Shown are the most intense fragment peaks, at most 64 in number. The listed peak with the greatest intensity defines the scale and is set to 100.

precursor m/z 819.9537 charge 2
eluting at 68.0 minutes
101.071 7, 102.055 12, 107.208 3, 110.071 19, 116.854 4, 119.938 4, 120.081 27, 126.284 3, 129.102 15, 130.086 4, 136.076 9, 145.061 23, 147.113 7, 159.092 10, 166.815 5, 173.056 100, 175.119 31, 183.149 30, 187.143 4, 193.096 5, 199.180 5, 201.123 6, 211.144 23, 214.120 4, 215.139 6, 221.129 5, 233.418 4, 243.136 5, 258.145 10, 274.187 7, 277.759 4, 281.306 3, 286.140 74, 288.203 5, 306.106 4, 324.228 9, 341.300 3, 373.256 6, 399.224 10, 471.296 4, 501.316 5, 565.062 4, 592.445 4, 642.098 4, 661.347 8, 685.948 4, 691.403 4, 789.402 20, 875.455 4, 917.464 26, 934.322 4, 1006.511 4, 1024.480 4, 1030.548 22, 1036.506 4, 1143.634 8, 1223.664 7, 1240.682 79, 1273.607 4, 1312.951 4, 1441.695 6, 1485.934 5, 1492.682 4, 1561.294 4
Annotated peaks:
  175.119 y1
  274.187 y2
  373.256 y3
  501.316 y4
  661.347 y5
  789.402 y6
  917.464 y7
  1030.548 y8
  1143.634 y9
  1240.682 y10
  173.056 b1
  286.140 b2
  399.224 b3
  1223.664 y10-NH3
  145.061 a1
  258.145 a2
  183.149 LP-CO internal
  211.144 LP internal
  324.228 LLP internal
  101.071 Q immonium
  102.055 E immonium
Best candidate: [Carbamyl]-ELLPLLQQC[Carbamidomethyl]QVVR, 99%
Modified residues: carbamylation on the N-terminus and carbamidomethylation on C9
Error: +0.3 ppm
Matched intensity: 68%
Bond coverage: 12 of 12
Protein: Ribonuclease inhibitor (RNH1, P13489)
Residues: 22-34
Organism: Homo sapiens
Neutral mass: 1637.893 Da
Order not fixed by the main ion series: none

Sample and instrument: Sample species: Homo sapiens. Tandem mass spectra were obtained by HCD.